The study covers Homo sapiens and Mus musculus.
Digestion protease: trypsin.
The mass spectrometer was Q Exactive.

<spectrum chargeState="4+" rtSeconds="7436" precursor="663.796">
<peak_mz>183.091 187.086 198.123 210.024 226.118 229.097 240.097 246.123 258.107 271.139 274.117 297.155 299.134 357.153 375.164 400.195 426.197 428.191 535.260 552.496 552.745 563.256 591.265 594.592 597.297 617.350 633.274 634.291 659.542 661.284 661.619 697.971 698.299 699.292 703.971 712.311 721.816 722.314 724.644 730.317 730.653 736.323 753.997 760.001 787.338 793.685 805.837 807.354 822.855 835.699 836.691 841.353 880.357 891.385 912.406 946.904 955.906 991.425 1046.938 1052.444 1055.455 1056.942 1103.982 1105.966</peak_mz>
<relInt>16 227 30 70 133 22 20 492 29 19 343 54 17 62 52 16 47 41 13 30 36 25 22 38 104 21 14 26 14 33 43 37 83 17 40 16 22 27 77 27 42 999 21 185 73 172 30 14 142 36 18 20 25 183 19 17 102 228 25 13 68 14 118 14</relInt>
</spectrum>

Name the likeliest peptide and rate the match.
SWTAPQAEHAMDC[Carbamidomethyl]VRAEDAYTSR, 99%

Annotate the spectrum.
- 736.323: y19+++
- 246.123: a2
- 274.117: b2
- 991.425: y17++
- 760.001: y20+++
- 891.385: y15++
- 793.685: y21+++
- 822.855: y14++
- 226.118: int PQ
- 1103.982: y19++
- 597.297: y5
- 955.906: y16++
- 787.338: y13++
- 1055.455: y18++
- 357.153: b3-H2O
- 297.155: int APQ
- 375.164: b3
- 426.197: int PQAE
- 661.619: y17+++ isotope
- 428.191: b4-H2O
- 703.971: y18+++
- 594.592: y15+++
- 661.284: y17+++
- 198.123: int PQ-CO
- 722.314: y12++ isotope
- 634.291: int PQAEHA
- 563.256: int PQAEH
- 1046.938: y18-NH3++
- 721.816: y12++
- 912.406: y8
- 946.904: y16-H2O++